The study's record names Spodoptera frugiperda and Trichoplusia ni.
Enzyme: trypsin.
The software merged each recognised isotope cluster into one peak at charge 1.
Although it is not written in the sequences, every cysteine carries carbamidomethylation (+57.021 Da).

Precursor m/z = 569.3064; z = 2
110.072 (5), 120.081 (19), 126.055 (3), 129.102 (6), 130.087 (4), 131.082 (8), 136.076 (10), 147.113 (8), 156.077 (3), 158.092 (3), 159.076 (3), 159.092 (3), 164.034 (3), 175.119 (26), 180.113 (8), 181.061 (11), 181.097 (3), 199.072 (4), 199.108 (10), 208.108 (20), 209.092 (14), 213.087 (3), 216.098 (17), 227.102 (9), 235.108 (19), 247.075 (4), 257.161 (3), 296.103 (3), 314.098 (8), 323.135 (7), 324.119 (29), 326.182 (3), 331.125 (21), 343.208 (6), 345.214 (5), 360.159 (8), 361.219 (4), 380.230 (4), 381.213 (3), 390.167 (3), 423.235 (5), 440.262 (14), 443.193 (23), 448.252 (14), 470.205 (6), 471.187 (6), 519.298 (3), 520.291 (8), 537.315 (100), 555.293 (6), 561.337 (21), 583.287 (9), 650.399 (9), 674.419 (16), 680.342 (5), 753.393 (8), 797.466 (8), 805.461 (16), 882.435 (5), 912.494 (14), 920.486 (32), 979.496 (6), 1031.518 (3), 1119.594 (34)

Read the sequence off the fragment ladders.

With a charge of 2+, the precursor at m/z 569.3064 amounts to 1136.598 Da as a neutral molecule.

The y ions, taken from the C-terminus, build up from water plus a proton (19.018):
y1 175.119: +156.101 = R
y3 343.208: +168.089 = a gap (could be A + P, in either order)
y4 440.262: +97.054 = P
y5 537.315: +97.053 = P
y6 650.399: +113.084 = L/I
y7 797.466: +147.067 = F
y8 912.494: +115.028 = D
Delta mass, final y ion to intact peptide (MH+): 225.11 = a gap (could be P + Q, in either order)

What the steps support is [225.11 Da]DFLPP[168.089 Da]R; they leave the rest open. Each L may be isoleucine.

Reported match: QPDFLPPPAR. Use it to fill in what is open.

The gap of 225.11 is QP, calculated 225.111.
The gap of 168.089 is PA, calculated 168.090.
The whole peptide comes to 1136.598 Da, against 1136.598 measured.

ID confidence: 99%
Ion assignments: 175.119 is y1 +R; 343.208 is y3 +PA; 440.262 is y4 +P; 537.315 is y5 +P; 650.399 is y6 +L; 797.466 is y7 +F; 912.494 is y8 +D; 158.092 is y1-NH3; 326.182 is y3-NH3; 423.235 is y4-NH3; 520.291 is y5-NH3; 208.108 is b2-H2O; 209.092 is b2-NH3; 323.135 is b3-H2O; 324.119 is b3-NH3; 470.205 is b4-H2O; 471.187 is b4-NH3; 583.287 is b5-H2O; 680.342 is b6-H2O; 213.087 is int PD; 120.081 is F immonium